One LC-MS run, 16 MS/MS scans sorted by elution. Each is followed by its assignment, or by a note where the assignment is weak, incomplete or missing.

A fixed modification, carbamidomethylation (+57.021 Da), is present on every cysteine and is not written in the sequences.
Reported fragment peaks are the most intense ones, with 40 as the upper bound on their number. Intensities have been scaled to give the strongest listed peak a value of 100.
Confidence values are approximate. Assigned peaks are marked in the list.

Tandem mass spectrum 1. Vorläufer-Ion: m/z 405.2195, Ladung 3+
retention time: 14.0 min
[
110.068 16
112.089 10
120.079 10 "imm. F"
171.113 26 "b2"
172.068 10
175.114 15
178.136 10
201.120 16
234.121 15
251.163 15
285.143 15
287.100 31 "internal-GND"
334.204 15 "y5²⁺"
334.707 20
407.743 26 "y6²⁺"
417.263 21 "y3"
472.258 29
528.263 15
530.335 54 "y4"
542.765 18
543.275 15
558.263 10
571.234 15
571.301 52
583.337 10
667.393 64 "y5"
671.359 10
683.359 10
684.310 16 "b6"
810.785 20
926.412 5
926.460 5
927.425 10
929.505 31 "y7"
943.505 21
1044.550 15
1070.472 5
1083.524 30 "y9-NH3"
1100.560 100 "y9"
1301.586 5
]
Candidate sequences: {"LGNDFHINKR": "99%"}
Calculated monoisotopic mass: 1212.6364 Da; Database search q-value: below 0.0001

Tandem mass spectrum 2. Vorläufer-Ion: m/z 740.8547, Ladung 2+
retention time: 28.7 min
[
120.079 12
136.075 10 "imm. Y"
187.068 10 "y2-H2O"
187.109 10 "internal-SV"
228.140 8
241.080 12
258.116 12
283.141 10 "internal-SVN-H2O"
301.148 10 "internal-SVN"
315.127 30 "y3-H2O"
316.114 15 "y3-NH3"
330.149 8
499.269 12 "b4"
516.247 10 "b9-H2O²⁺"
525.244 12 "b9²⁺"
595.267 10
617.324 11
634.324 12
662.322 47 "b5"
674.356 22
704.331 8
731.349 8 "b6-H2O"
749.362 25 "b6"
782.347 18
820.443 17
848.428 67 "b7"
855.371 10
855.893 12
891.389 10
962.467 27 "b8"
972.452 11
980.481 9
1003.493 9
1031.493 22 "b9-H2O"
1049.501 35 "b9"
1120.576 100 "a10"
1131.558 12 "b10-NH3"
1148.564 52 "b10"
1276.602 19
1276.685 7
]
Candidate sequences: {"RNDLYSVNSVQEG": "99%"}
Calculated monoisotopic mass: 1479.6954 Da; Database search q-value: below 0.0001

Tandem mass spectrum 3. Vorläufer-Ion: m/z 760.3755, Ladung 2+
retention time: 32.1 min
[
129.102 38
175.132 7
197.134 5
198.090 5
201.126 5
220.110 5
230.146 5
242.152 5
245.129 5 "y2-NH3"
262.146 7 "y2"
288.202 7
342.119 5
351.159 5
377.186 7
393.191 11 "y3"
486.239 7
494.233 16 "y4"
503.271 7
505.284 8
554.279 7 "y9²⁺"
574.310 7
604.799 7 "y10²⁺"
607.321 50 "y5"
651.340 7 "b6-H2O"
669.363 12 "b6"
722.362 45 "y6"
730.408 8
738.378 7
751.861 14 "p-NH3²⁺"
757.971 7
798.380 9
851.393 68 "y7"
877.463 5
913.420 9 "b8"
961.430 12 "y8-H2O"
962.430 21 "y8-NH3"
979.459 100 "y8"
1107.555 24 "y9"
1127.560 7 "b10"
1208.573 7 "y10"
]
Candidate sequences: {"(pyro)-QLSTKQEDITMSR": "99%"}
Calculated monoisotopic mass: 1518.7348 Da; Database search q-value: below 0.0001; Organism: Cyprinus carpio

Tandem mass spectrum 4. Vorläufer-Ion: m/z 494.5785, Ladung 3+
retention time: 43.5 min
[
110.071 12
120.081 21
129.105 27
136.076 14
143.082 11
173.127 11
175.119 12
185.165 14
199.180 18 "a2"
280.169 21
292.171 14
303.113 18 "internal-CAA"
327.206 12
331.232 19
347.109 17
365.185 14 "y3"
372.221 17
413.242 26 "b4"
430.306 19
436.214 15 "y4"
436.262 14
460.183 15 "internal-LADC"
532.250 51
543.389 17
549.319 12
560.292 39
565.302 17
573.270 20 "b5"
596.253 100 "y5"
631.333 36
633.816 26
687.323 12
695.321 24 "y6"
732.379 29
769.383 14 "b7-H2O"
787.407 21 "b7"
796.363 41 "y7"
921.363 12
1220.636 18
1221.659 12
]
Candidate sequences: {"LLADCITVCAAM(ox)K": "99%"}
Calculated monoisotopic mass: 1480.7088 Da; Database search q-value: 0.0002

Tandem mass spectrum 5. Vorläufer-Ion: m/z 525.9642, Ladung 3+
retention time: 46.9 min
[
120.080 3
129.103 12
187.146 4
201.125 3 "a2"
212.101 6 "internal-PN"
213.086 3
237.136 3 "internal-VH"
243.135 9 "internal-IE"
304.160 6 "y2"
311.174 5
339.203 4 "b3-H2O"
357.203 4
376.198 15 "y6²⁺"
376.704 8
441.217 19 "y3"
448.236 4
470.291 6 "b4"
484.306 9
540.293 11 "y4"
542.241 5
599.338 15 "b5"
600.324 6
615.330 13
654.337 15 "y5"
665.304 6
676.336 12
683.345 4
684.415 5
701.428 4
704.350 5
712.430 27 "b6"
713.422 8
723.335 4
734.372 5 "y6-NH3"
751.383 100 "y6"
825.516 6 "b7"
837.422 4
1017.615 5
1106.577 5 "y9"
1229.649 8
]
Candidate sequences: {"DLKIEIIPNVHER": "99%"}
Calculated monoisotopic mass: 1574.8780 Da; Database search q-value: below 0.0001

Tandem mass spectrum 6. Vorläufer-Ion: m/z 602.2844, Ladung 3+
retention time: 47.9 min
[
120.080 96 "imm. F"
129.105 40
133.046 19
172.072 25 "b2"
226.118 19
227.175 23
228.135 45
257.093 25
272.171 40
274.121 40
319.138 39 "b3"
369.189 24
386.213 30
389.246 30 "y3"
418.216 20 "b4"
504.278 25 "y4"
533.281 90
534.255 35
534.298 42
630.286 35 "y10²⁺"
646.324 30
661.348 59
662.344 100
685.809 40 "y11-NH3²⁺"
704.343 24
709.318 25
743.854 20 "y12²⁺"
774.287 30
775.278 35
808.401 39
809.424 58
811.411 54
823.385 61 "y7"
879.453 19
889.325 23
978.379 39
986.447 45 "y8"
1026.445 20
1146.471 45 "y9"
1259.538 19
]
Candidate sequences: {"NGFVQLCYGDFDKNK": "99%"}
Calculated monoisotopic mass: 1803.8250 Da; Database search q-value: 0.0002

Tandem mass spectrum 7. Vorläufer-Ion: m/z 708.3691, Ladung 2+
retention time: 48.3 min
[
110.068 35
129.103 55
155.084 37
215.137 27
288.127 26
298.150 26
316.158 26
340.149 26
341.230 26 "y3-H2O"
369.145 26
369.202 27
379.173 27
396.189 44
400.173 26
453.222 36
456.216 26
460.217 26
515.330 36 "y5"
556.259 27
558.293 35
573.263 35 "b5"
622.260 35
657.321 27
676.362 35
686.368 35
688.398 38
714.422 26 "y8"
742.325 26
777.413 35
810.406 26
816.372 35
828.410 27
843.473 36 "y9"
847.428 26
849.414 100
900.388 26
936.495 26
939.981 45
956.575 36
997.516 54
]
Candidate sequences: {"EAMQLEAGAGVAIR": "60%"}

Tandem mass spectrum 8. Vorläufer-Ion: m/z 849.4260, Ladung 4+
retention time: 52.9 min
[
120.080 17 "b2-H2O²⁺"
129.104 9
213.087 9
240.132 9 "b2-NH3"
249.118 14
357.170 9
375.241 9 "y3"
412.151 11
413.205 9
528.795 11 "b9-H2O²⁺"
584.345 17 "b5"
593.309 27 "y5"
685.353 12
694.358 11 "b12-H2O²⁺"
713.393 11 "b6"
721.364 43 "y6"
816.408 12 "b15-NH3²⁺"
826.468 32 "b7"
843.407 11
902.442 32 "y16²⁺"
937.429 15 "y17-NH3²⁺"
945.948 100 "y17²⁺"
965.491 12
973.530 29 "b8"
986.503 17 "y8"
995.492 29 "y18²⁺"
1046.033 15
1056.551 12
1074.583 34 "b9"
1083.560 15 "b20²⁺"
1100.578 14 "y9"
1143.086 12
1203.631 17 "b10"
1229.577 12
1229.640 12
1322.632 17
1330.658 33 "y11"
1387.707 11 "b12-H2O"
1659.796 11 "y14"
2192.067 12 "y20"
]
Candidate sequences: {"KQVEVELFTETTVSGSSEITENHKQSMSLR": "99%"}
Calculated monoisotopic mass: 3393.6722 Da; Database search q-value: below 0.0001

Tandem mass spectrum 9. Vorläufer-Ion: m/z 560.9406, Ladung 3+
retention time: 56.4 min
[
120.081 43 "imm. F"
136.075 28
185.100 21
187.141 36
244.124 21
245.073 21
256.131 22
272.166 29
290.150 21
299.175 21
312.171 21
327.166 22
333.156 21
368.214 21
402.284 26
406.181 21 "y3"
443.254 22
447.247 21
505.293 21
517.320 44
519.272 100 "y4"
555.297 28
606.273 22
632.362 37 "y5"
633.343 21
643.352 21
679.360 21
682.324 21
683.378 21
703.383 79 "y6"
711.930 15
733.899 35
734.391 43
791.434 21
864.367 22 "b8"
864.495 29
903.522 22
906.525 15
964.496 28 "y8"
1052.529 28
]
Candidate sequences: {"VGTDESQFNAILCAR": "90%"}
Calculated monoisotopic mass: 1679.7937 Da; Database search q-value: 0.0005

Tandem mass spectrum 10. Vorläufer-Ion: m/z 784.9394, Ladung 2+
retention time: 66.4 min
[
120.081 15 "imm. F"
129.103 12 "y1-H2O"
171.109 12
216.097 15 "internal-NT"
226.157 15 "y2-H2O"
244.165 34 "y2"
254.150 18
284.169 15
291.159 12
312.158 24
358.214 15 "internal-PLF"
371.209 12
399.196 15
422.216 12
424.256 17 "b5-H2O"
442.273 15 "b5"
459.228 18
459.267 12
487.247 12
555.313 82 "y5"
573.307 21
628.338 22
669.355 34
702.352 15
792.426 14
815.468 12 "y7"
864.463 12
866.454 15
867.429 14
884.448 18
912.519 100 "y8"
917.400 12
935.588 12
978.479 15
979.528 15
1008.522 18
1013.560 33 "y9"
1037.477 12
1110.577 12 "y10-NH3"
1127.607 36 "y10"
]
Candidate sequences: {"AVASLNTPLFPVDPK": "90%"}
Calculated monoisotopic mass: 1567.8610 Da; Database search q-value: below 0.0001

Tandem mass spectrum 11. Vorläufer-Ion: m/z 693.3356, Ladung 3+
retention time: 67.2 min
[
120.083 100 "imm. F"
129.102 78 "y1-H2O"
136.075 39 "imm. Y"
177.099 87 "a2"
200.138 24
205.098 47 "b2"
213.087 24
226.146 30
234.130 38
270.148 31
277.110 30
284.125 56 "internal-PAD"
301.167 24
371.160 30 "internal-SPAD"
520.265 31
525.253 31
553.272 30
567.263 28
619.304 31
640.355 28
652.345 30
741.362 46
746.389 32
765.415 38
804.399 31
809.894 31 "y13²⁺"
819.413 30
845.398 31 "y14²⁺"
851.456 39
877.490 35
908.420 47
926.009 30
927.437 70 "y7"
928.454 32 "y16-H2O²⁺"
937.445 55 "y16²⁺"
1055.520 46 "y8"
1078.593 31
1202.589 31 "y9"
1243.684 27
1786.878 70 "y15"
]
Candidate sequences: {"GFSPADSLTFKWTDYNTK": "90%"}
Calculated monoisotopic mass: 2076.9793 Da; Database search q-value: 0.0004

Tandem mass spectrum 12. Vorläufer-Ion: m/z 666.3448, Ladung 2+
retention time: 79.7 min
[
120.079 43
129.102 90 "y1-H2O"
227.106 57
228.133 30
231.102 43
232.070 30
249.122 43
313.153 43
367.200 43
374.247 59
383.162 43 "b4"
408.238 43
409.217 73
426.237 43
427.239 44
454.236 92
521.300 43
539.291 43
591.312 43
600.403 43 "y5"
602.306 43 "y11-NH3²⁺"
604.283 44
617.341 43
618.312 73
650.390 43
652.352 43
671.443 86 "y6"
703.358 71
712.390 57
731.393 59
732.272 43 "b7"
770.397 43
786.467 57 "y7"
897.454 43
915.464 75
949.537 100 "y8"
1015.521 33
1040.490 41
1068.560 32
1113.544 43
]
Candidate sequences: {"(pyro)-QAAEYDALLNIK": "90%"}
Calculated monoisotopic mass: 1330.6769 Da; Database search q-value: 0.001

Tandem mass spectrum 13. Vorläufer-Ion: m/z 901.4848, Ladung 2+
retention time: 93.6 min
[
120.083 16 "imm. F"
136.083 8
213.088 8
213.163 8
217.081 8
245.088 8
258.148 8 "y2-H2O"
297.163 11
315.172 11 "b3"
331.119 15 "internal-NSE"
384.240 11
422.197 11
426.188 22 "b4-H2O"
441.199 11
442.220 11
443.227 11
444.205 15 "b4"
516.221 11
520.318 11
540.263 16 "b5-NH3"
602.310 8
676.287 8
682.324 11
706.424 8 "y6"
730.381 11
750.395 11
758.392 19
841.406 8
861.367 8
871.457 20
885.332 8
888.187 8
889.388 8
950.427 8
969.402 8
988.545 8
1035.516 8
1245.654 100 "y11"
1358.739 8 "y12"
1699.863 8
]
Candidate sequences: {"INSELPVDEVFAIVEK": "90%"}
Calculated monoisotopic mass: 1800.9509 Da; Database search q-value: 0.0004

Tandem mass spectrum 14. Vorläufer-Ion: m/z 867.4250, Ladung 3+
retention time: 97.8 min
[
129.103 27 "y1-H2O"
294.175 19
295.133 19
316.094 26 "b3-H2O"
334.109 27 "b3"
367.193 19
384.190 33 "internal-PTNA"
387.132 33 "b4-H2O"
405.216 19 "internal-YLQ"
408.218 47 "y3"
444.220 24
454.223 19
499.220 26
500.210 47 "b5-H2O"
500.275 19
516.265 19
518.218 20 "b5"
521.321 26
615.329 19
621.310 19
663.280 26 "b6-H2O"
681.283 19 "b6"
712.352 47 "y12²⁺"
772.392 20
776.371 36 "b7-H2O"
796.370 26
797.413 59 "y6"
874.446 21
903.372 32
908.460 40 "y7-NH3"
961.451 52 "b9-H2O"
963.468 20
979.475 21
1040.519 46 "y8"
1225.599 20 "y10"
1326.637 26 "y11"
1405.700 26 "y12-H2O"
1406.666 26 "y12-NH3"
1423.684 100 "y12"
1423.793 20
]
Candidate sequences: {"EGM(ox)ALYLQGVVPTNADQFEINFK": "90%"}
Calculated monoisotopic mass: 2599.2628 Da; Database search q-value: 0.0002; Organism: Cyprinus carpio

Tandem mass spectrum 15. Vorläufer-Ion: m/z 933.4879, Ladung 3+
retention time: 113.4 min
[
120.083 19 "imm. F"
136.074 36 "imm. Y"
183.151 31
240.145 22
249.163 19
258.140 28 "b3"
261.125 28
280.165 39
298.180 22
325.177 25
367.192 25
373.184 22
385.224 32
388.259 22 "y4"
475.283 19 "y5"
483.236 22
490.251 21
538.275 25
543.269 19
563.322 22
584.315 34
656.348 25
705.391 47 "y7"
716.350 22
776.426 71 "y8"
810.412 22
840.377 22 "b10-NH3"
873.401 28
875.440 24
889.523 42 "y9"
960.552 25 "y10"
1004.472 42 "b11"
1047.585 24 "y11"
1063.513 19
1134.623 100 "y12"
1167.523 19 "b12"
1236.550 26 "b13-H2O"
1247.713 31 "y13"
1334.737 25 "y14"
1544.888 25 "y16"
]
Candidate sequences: {"ISGGNASGNVFYSPISISSALAMVSLGAK": "99%"}
Calculated monoisotopic mass: 2797.4320 Da; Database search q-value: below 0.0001

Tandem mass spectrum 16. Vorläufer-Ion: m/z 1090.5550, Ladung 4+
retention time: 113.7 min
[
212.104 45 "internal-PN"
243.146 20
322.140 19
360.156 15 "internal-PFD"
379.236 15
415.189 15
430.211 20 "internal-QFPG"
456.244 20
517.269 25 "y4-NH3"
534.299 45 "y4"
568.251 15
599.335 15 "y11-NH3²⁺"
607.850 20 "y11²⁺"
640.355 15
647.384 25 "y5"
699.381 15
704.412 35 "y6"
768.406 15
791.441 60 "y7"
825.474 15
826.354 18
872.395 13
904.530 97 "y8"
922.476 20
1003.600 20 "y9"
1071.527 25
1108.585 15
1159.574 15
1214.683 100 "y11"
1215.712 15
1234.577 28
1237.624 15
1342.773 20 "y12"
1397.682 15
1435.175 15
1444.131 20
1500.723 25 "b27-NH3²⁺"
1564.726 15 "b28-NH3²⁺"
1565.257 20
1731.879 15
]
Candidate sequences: {"QQPFDSSAEKPQFPGASAEFIDHLEFIQPNVISGIPVYR": "60%"}

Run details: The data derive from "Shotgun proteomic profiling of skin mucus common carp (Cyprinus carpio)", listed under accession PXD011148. Taxonomy: Cyprinus carpio. The study examines how common carp skin mucus proteins change after exposure to the ciliate parasite Ichthyophthirius multifiliis. Fish were exposed by cohabitation with naturally infected gourami, and their skin mucus was sampled at 1 and 9 days post-exposure, alongside non-exposed controls (3 fish per group). Mucus solubilized in urea/thiourea/CHAPS lysis buffer, sonicated; 1D SDS-PAGE, silver staining, in-gel trypsin digestion; nano-LC on a 25 cm PepMap C18 column, TripleTOF 5600+ with IDA library runs and SWATH quantification. The sample was digested using trypsin. The mass spectrometer was TripleTOF 5600.